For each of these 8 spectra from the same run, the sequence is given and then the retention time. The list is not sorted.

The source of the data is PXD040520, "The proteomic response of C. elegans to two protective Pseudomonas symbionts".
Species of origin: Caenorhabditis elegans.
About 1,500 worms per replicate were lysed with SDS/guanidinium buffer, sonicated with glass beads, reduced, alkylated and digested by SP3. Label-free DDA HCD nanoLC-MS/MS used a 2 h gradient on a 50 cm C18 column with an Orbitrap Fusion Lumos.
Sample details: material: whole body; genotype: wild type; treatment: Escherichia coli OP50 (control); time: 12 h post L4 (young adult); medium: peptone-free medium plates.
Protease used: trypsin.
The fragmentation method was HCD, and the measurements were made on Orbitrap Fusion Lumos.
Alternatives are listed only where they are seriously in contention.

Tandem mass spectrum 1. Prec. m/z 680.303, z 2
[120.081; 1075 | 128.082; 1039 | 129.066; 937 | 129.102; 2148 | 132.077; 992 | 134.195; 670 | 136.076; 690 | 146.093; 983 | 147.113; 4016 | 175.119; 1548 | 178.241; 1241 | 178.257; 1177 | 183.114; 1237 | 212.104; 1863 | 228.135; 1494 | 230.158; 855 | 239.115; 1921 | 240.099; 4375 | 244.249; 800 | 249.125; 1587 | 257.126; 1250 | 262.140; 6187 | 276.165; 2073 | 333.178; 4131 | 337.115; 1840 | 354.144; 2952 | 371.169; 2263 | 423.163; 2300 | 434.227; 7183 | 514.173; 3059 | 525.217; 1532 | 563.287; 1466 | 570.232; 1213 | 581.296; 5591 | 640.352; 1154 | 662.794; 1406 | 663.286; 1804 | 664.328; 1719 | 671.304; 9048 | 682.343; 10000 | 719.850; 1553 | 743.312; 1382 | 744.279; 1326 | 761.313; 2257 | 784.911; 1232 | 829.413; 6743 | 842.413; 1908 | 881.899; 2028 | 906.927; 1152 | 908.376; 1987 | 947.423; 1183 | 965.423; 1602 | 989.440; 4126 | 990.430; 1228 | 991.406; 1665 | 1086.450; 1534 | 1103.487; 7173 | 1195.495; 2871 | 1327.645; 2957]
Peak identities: {"y1 +K": 147.11, "y2 +D": 262.14, "y3 +A": 333.18, "y4 +T": 434.23, "y5 +F": 581.30, "y6 +T": 682.34, "y7 +F": 829.41, "y8 +C[Carbamidomethyl]": 989.44, "y9 +N": 1103.49, "b2 +QQ": 257.13, "b3 +N": 371.17, "y1-H2O": 129.10, "y5-H2O": 563.29, "y6-H2O": 664.33, "b2-H2O": 239.12, "b2-NH3": 240.10, "b3-NH3": 354.14, "b4-NH3": 514.17, "b6-H2O": 761.31, "b7-H2O": 908.38, "b10-H2O": 1195.50, "parent-H2O 2+": 671.30, "internal FT": 249.13, "imm. F": 120.08}
Peptide call: QQNC[Carbamidomethyl]FTFTADK
Match probability: 0.99
Retention time: 70.5 min

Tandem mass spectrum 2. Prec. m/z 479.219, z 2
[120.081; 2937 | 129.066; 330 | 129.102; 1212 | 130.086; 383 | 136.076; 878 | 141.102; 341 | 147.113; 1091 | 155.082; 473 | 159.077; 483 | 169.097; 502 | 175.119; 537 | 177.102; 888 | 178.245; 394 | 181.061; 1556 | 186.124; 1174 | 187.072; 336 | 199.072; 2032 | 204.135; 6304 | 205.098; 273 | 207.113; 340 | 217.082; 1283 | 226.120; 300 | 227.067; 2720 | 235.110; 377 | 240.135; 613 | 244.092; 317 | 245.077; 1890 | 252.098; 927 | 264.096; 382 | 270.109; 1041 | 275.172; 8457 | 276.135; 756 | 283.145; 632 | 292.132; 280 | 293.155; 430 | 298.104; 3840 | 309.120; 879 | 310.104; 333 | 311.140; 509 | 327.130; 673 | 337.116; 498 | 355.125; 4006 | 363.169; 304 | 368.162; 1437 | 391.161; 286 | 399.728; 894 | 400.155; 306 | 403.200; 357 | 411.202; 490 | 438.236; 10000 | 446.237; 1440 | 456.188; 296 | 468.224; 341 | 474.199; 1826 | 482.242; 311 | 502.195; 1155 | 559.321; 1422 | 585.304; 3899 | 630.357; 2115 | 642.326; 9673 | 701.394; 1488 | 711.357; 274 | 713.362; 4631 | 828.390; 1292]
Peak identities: {"y1 +K": 147.11, "y2 +G": 204.14, "y3 +A": 275.17, "y4 +Y": 438.24, "y5 +F": 585.30, "y5 2+": 293.16, "y6 +G": 642.33, "y7 +A": 713.36, "y8 +D": 828.39, "b2 +ED": 245.08, "y1-H2O": 129.10, "y1-NH3": 130.09, "y2-H2O": 186.12, "b2-H2O": 227.07, "b3-H2O": 298.10, "b4-H2O": 355.13, "b5-H2O": 502.20, "a2": 217.08, "internal AG": 129.07, "internal DA-CO": 159.08, "internal GF-CO": 177.10, "internal DA": 187.07, "internal GF": 205.10, "internal YA-CO": 207.11, "internal YA": 235.11, "internal DAG": 244.09, "internal AGF": 276.14, "internal FY-CO": 283.15, "internal YAG": 292.13, "internal FY": 311.14, "internal GFY": 368.16, "internal DAGF": 391.16, "imm. F": 120.08, "imm. Y": 136.08}
Peptide call: EDAGFYAGK
Match probability: 0.99
Retention time: 47.5 min

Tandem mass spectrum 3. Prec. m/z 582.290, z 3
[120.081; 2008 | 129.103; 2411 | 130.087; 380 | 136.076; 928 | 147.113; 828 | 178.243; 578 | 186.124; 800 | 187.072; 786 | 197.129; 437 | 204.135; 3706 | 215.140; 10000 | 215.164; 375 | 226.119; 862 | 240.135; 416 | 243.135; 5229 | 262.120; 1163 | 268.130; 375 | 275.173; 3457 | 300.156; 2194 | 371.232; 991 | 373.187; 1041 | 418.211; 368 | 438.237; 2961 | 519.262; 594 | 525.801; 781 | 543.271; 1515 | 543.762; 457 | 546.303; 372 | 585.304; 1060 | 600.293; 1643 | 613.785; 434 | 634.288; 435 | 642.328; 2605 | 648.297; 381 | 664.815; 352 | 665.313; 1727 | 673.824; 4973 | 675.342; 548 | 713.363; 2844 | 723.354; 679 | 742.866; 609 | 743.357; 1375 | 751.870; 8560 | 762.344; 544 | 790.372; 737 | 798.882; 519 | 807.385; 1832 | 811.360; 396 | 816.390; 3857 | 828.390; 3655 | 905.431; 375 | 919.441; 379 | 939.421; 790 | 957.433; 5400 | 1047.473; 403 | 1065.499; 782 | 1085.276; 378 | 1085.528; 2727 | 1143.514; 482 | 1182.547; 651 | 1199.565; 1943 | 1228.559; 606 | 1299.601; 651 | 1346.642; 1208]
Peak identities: {"y1 +K": 147.11, "y2 +G": 204.14, "y3 +A": 275.17, "y4 +Y": 438.24, "y5 +F": 585.30, "y6 +G": 642.33, "y7 +A": 713.36, "y8 +D": 828.39, "y9 +E": 957.43, "y10 +K": 1085.53, "y10 2+": 543.27, "y11 +N": 1199.57, "y11 2+": 600.29, "y12 +F": 1346.64, "y12 2+": 673.82, "y13 2+ +V": 723.35, "y14 2+ +G": 751.87, "y15 2+ +E": 816.39, "b2 +LE": 243.14, "b3 +G": 300.16, "y1-H2O": 129.10, "y1-NH3": 130.09, "y2-H2O": 186.12, "y8-NH3": 811.36, "y9-H2O": 939.42, "y11-NH3": 1182.55, "y12-H2O 2+": 664.82, "y12-NH3 2+": 665.31, "y14-H2O 2+": 742.87, "y14-NH3 2+": 743.36, "y15-H2O 2+": 807.39, "b10-NH3 2+": 543.76, "a2": 215.14, "internal EG": 187.07, "internal FN": 262.12, "internal GVFN": 418.21, "internal FNKE": 519.26, "imm. F": 120.08, "imm. Y": 136.08}
Peptide call: LEGVFNKEDAGFYAGK
Match probability: 0.99
Retention time: 90.5 min

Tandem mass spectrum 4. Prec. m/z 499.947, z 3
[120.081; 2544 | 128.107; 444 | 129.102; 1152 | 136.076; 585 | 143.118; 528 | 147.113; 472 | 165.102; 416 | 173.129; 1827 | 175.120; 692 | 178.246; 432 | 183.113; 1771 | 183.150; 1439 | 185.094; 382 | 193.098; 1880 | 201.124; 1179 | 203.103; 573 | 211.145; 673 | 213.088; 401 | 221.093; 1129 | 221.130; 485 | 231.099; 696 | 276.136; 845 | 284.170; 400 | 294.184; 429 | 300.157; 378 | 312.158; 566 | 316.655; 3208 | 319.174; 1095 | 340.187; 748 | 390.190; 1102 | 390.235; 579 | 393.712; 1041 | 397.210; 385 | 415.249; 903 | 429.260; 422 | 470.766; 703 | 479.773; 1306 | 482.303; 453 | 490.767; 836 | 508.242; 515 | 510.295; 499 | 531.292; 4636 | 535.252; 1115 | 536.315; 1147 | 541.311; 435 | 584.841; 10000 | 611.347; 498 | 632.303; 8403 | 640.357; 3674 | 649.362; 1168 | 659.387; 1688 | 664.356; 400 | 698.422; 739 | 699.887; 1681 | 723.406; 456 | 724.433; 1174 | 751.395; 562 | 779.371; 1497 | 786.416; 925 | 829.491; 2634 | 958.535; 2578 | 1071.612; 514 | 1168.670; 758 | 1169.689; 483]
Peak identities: {"y1 +R": 175.12, "y5": 531.29, "y6 +K": 659.39, "y8 +GL": 829.49, "y8 2+": 415.25, "y9 +E": 958.54, "y9 2+": 479.77, "y10 +I": 1071.61, "y10 2+": 536.32, "y11 +P": 1168.67, "y11 2+": 584.84, "y12 2+ +E": 649.36, "y13 2+ +T": 699.89, "b2 +VT": 201.12, "y3-H2O 2+": 165.10, "y9-H2O 2+": 470.77, "y12-H2O 2+": 640.36, "b2-H2O": 183.11, "b3-H2O": 312.16, "a2": 173.13, "internal PI-CO": 183.15, "internal PS": 185.09, "internal TE-CO": 203.10, "internal PI": 211.15, "internal TE-H2O": 213.09, "internal TE": 231.10, "internal IEG": 300.16, "internal EPI": 340.19, "internal PIEG": 397.21, "internal PIEGL": 510.30}
Peptide call: VTEPIEGLKPSATR
Match probability: 0.99
Retention time: 61.6 min

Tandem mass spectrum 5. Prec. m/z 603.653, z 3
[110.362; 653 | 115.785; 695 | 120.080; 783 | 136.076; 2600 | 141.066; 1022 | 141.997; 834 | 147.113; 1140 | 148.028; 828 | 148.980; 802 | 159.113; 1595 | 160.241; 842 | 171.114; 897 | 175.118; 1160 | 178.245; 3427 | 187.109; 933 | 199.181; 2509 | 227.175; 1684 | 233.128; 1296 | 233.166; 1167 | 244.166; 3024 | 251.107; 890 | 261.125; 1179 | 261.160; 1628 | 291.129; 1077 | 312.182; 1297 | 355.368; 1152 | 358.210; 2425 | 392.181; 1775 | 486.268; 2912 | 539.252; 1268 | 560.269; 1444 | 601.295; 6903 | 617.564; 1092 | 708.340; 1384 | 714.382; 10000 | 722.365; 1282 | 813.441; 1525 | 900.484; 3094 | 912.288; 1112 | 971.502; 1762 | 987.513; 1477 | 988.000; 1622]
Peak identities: {"y1 +K": 147.11, "y2 +P": 244.17, "y3 +N": 358.21, "y4 +Q": 486.27, "y5 +D": 601.30, "y6 +L": 714.38, "y7 +V": 813.44, "y8 +S": 900.48, "y9 +A": 971.50, "b3 +YDI": 392.18, "b4 +F": 539.25, "a2": 251.11, "internal SV-CO": 159.11, "internal VA": 171.11, "internal SV": 187.11, "internal IF-CO": 233.17, "internal IF": 261.16, "imm. F": 120.08, "imm. Y": 136.08}
Peptide call: YDIFISVASVLDQNPK
Match probability: 0.99
Retention time: 154.9 min

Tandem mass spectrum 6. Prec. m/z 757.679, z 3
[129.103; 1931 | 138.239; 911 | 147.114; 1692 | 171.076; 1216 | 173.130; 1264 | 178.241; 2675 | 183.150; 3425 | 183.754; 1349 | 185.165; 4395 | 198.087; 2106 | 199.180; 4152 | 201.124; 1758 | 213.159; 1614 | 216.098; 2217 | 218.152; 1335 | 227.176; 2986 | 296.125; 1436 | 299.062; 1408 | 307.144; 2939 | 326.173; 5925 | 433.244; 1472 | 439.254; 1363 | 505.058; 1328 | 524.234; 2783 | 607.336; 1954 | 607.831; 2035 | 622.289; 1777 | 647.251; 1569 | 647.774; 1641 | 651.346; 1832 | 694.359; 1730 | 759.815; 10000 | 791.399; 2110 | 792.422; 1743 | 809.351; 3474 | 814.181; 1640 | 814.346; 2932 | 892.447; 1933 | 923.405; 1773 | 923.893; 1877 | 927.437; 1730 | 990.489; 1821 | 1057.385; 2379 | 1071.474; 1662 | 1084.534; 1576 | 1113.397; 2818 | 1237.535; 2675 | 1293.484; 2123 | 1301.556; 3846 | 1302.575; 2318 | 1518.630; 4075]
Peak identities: {"y1 +K": 147.11, "y2 +C[Carbamidomethyl]": 307.14, "y5 +TDV": 622.29, "y8 +C[Carbamidomethyl]C[Carbamidomethyl]D": 1057.39, "y10 +HV": 1293.48, "y10 2+": 647.25, "y12 +PQ": 1518.63, "y12 2+": 759.82, "y13 2+ +V": 809.35, "y15 2+ +DI": 923.41, "b2 +QS": 216.10, "b11 2+": 607.83, "y1-H2O": 129.10, "b2-H2O": 198.09, "b3-NH3": 296.13, "b5-NH3": 524.23, "internal PID": 326.17, "internal PIDI": 439.25}
Peptide call: QSPIDIVPQHVC[Carbamidomethyl]C[Carbamidomethyl]DTDVC[Carbamidomethyl]K
Match probability: 0.99
Retention time: 94.5 min

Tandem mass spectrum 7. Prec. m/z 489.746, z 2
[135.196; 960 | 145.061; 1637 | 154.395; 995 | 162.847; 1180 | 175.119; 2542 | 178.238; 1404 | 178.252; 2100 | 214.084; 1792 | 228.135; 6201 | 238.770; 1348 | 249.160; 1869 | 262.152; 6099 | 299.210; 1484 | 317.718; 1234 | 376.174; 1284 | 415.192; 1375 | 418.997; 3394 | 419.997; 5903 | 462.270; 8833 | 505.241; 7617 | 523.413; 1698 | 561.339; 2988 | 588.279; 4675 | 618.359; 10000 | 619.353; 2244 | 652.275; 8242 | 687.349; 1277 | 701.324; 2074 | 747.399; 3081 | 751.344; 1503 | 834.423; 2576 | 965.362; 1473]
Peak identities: {"y1 +R": 175.12, "y4 +SSL": 462.27, "y5 +V": 561.34, "y6 +G": 618.36, "y7 +E": 747.40, "y8 +S": 834.42, "b2 +SG": 145.06, "b3-H2O": 214.08}
Peptide call: SGSEGVSSLR
Match probability: 0.99
Retention time: 33.0 min

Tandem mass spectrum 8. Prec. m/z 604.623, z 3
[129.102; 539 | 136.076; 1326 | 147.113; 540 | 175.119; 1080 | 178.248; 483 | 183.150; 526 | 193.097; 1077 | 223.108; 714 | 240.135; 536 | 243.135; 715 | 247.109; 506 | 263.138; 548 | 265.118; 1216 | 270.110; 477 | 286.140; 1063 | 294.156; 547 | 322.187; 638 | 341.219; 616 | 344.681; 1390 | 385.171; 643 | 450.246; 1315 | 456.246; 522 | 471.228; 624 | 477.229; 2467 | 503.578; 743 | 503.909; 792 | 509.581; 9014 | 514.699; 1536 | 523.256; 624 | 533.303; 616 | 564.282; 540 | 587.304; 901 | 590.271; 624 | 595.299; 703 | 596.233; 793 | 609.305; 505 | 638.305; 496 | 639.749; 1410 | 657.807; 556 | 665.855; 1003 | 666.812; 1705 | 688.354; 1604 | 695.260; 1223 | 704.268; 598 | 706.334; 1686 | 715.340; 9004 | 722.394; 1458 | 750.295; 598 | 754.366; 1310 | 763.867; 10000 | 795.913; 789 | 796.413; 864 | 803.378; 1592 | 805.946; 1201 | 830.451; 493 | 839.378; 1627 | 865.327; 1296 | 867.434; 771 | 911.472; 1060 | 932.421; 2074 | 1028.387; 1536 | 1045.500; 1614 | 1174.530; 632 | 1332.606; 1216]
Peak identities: {"y1 +R": 175.12, "y2 +F": 322.19, "y3 +Q": 450.25, "y4 +H": 587.30, "y4 2+": 294.16, "y5 +T": 688.35, "y5 2+": 344.68, "y6 +D": 803.38, "y7 +E": 932.42, "y8 +L": 1045.50, "y8 2+": 523.26, "y11 +GTE": 1332.61, "y11 2+": 666.81, "y12 2+ +P": 715.34, "y13 2+ +P": 763.87, "y13 3+": 509.58, "b3 +GDL": 286.14, "y11-H2O 2+": 657.81, "y12-H2O 2+": 706.33, "internal EL": 243.14, "internal PGTE": 385.17}
Peptide call: GDLPPGTELEDTHQFR
Match probability: 0.99
Retention time: 84.6 min